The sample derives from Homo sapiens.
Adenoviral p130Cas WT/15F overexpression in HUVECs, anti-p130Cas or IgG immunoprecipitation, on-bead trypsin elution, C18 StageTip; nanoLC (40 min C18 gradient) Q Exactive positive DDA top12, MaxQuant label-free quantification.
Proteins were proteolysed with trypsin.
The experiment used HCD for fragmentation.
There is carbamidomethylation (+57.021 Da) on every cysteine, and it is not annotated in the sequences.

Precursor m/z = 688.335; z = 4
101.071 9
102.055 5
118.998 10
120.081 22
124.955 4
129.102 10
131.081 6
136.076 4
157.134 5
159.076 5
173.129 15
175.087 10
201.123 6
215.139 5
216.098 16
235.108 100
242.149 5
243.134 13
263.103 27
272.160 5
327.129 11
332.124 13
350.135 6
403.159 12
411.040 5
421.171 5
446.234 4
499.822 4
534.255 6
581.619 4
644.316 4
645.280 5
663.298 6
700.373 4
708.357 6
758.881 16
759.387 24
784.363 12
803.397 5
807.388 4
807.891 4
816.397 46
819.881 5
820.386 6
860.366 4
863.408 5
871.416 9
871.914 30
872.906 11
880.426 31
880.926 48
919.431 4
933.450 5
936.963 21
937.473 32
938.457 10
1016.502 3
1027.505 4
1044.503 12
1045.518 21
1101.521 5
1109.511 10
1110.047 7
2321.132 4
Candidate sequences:
1. DFSALESQLQDTQELLQ[+0.9840]EENRQK, probability 90%
Formula: C115H184N32O46; Backbone bonds with an ion: 12 of 22; Protein's organism: Homo sapiens; Precursor neutral mass: 2749.311 Da; Residues whose order the peaks leave open: D1-F2, S7-Q8, Q13-L15, L16-Q17, E18-K23
Matched peaks:
* 101.071 = imm(Q)
* 102.055 = imm(E)
* 120.081 = imm(F)
* 129.102 = y1-H2O
* 131.081 = internal SA-CO
* 159.076 = internal SA
* 215.139 = internal LE-CO
* 216.098 = internal SQ
* 235.108 = a2
* 242.149 = internal QL
* 243.134 = internal LE
* 263.103 = b2
* 272.160 = internal SAL
* 332.124 = b3-H2O
* 350.135 = b3
* 403.159 = b4-H2O
* 421.171 = b4
* 534.255 = b5
* 645.280 = b6-H2O
* 663.298 = b6
* 708.357 = y11++
* 758.881 = y12++
* 759.387 = y12++ isotope
* 803.397 = y6
* 807.388 = y13-H2O++
* 807.891 = y13-NH3++
* 816.397 = y13++
* 860.366 = b8-H2O
* 871.416 = y14-H2O++
* 871.914 = y14-NH3++
* 880.426 = y14++
* 880.926 = y14++ isotope
* 936.963 = y15++
* 937.473 = y15++ isotope
* 1027.505 = y8-H2O
* 1044.503 = y17++
* 1045.518 = y8
* 1101.521 = b10-H2O